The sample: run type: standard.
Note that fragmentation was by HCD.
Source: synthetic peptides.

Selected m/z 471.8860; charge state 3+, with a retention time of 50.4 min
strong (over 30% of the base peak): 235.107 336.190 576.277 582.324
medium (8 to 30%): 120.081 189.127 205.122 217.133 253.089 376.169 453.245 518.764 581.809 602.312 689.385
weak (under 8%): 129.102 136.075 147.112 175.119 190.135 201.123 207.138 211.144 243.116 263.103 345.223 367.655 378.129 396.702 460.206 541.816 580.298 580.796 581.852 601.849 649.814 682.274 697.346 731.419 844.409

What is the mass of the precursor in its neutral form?
Subtract 1.00728 from the m/z and multiply the result by 3: 1412.636 Da.

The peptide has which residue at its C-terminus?
It is arginine (R).

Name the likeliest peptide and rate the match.
DFDMLRC[Carbamidomethyl]MLGR
Chance of being right: 99%

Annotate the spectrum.
120.08  immonium F
175.12  y1
235.11  a2
263.10  b2
345.22  y3
378.13  b3
396.70  y6²⁺
453.25  y7²⁺
518.76  y8²⁺
576.28  y9²⁺
649.81  y10²⁺